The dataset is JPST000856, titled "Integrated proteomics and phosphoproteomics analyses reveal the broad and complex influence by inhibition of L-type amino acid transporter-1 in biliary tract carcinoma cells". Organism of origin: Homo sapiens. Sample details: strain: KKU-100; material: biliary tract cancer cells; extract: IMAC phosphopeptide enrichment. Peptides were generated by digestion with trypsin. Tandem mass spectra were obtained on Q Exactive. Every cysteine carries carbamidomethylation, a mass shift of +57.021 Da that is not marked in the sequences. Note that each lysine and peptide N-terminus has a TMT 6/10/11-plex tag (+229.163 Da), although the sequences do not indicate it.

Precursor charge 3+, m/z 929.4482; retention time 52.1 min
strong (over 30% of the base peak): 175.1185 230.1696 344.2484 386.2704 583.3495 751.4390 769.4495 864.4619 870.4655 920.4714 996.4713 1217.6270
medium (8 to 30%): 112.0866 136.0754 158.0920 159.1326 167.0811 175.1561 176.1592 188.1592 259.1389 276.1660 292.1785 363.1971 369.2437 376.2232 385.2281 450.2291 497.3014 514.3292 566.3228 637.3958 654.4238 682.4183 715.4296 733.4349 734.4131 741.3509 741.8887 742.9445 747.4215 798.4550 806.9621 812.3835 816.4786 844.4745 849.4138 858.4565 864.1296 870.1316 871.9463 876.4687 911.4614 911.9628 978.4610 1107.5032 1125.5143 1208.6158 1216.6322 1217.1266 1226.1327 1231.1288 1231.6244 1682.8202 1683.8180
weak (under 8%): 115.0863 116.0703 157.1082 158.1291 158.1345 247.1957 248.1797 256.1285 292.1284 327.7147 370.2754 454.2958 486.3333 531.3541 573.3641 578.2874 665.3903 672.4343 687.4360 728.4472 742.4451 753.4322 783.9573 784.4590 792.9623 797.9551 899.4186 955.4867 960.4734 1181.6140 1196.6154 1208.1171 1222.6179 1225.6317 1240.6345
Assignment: RQS[+79.9663]VS[+79.9663]PPYKEPSAYQSSTR
Estimated confidence: moderate
Other candidates: RQS[+79.9663]VSPPY[+79.9663]KEPSAYQSSTR - very low
The site of the modification is ambiguous.
From protein: Cyclin-dependent kinase 12 (CDK12, Q9NYV4) | Protein positions: 272-290 | Protein's organism: Homo sapiens | Observed mass: 2785.323 Da
Peaks accounted for, assuming the first: 112.0866 = immonium R-NH3, 136.0754 = immonium Y, 157.1082 = y1-H2O, 158.0920 = y1-NH3, 175.1185 = y1, 230.1696 = whole tag, 256.1285 = int(PSA), 259.1389 = y2-NH3, 276.1660 = y2, 292.1785 = b3-H3PO4++, 363.1971 = y3, 386.2704 = b1, 450.2291 = y4, 486.3333 = a2, 497.3014 = b2-NH3, 514.3292 = b2, 578.2874 = y5, 583.3495 = b3-H3PO4, 682.4183 = b4-H3PO4, 715.4296 = int(PPYK), 741.3509 = y6, 741.8887 = y11++, 747.4215 = int(PYKE), 812.3835 = y7, 844.4745 = int(PPYKE), 849.4138 = b5-H3PO4, 871.9463 = y13++, 899.4186 = y8, 911.4614 = y14-H2O++, 911.9628 = y14-NH3++, 920.4714 = y14++, 978.4610 = y9-H2O, 996.4713 = y9, 1107.5032 = y10-H2O, 1125.5143 = y10